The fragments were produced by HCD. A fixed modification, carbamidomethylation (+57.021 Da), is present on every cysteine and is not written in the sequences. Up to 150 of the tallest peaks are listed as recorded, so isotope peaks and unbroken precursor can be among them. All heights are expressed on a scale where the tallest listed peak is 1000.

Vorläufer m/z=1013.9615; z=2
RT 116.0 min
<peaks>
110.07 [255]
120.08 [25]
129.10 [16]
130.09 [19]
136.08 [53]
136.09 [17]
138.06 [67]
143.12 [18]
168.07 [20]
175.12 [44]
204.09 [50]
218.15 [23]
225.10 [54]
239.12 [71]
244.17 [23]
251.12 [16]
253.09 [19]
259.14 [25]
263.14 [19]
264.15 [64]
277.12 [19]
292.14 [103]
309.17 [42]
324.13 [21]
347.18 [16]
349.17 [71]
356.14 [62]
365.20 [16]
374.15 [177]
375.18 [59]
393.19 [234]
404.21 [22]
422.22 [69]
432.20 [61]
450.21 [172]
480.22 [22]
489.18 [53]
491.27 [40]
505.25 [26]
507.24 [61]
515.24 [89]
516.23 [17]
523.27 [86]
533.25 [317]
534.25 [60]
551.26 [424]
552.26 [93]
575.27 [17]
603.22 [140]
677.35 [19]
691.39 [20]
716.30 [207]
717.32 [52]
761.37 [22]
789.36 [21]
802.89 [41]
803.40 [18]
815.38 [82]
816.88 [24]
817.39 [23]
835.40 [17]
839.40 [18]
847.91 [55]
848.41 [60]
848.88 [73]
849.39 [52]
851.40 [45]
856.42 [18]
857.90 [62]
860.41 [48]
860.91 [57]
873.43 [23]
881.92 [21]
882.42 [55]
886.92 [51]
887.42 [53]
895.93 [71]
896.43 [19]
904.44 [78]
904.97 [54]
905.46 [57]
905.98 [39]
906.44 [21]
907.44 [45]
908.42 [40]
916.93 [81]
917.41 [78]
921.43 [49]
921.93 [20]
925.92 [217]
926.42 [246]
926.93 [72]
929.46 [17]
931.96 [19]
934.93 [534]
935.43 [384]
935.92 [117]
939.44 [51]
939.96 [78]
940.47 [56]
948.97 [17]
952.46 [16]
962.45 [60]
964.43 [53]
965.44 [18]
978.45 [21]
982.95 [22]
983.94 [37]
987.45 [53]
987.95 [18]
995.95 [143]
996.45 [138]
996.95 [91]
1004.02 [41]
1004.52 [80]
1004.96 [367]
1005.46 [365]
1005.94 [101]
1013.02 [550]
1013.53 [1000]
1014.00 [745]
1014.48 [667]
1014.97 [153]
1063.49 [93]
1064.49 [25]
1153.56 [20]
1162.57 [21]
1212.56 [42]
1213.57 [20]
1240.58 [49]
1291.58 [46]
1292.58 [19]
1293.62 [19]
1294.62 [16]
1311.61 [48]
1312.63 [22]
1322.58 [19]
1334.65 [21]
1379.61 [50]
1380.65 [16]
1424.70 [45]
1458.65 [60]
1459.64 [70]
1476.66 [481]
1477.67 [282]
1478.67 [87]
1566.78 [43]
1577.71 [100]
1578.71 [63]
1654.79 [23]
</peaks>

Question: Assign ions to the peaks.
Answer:
  934.93 y17++
  1476.66 y13+
  551.26 b6+
  935.43 y17++ iso1
  1004.96 parent-H2O++
  1005.46 parent-H2O++ iso1
  533.25 b11++
  1477.67 y13+ iso1
  110.07 Imm-H
  926.42 y17-H2O++ iso1
  393.19 internal PGHT
  925.92 y17-H2O++
  716.30 y6+
  374.15 y3+
  450.21 b5+
  603.22 y5+
  935.92 y17++ iso2
  292.14 internal PGH
  1577.71 y14+
  552.26 b6+ iso1
  1063.49 y9+
  1478.67 y13+ iso2
  523.27 a6+
  815.38 y7+
  848.88 y15-H2O++
  926.93 y17-H2O++ iso2
  239.12 internal HT
  895.93 b17++
  1459.64 y13-NH3+
  422.22 a5+
  1578.71 y14+ iso1
  356.14 y3-H2O+
  857.90 y15++
  432.20 b5-H2O+
  1458.65 y13-H2O+
  962.45 y8+
  225.10 internal HS
  489.18 y4+
  964.43 b10+
  887.42 b17-H2O++ iso1
  849.39 y15-H2O++ iso1
  886.92 b17-H2O++
  939.44 b18++
  1379.61 y12+
  1311.61 b13+
  1424.70 b14+
  1212.56 b12+
  120.08 Imm-F
  1064.49 y9+ iso1
  480.22 internal LNDH
  761.37 b15-NH3++
  1162.57 y10+
  978.45 y18++
  789.36 y14++
  1293.62 b13-H2O+
  253.09 internal DH
  1322.58 y11+
  896.43 b17++ iso1
  965.44 b10+ iso1
  1294.62 b13-H2O+ iso1

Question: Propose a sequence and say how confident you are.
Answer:
- ASPGHTPGCVTFVLNDHSM (0.99)

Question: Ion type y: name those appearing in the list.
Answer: y3, y4, y5, y6, y7, y8, y9, y10, y11, y12, y13, y14, y15, y17 and y18.

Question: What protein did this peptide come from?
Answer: Persulfide dioxygenase ETHE1, mitochondrial (ETHE1, O95571), residues 131 to 149.

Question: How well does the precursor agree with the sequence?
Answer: With a calculated m/z of 1013.9591, the error comes to +2.4 ppm.